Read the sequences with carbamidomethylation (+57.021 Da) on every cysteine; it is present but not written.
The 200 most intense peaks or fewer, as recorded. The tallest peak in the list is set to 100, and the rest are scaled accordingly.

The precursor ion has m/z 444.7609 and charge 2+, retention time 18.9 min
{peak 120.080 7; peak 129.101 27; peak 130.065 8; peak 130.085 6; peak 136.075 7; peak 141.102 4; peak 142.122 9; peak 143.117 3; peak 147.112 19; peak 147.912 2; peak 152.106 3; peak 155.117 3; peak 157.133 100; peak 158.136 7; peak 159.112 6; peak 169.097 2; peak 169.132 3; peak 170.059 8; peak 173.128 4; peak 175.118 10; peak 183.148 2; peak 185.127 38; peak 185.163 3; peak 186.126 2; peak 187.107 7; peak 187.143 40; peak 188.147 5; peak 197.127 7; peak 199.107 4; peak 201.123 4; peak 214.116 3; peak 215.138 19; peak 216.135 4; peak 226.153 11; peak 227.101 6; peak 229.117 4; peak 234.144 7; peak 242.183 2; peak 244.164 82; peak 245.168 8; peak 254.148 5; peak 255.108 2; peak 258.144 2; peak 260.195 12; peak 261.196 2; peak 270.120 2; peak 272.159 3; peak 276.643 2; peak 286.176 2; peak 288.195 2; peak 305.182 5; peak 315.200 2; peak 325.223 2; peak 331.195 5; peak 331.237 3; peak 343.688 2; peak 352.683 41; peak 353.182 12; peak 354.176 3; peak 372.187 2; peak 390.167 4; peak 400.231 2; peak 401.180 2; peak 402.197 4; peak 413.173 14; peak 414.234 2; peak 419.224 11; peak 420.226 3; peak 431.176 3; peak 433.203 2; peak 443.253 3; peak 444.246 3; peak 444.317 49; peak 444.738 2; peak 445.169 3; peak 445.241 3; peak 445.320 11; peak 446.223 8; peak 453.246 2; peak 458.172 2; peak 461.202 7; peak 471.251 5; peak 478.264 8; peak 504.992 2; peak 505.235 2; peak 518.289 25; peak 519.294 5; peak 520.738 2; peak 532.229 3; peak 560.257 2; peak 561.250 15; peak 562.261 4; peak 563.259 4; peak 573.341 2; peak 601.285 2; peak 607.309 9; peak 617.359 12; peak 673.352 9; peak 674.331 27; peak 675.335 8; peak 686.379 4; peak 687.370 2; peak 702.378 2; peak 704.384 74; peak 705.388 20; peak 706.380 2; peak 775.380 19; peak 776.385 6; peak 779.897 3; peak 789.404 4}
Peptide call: ALSVVNASK - 0.99
Mods: none | Chemical formula: C38H69N11O13 | Precursor error: -0.4 ppm | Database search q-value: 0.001 | Protein match: Piwi domain-containing protein (ppw-2, Q9N585) | Protein positions: 640-648 | Organism: Caenorhabditis elegans | Measured neutral mass: 887.507 Da
Labelled peaks:
y1-H2O: 129.101
y1-NH3: 130.085
y1: 147.112
a2: 157.133
a2 M+1: 158.136
int. SV-CO: 159.112
int. SV-H2O: 169.097
int. LS-CO: 173.128
b2: 185.127
int. SV: 187.107
int. LS: 201.123
int. VN: 214.116
y2-H2O: 216.135
y2: 234.144
a3: 244.164
a3 M+1: 245.168
b3-H2O: 254.148
b3: 272.159
int. SVV: 286.176
y3: 305.182
y7-H2O 2+: 343.688
int. VNAS: 372.187
y8-H2O 2+: 400.231
y4-NH3: 402.197
y4: 419.224
y4 M+1: 420.226
y5: 518.289
y5 M+1: 519.294
y6: 617.359
y7-H2O: 686.379
y7-NH3: 687.370
y7: 704.384
y7 M+1: 705.388

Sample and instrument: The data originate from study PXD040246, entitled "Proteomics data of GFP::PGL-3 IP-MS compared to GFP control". organism=Caenorhabditis elegans. Sample details: material: embryos; treatment: heat stress (26 °C); extract: GFP-Trap immunoprecipitation. Protein cleavage by trypsin. Fragmentation: HCD; instrument: Orbitrap Exploris 480.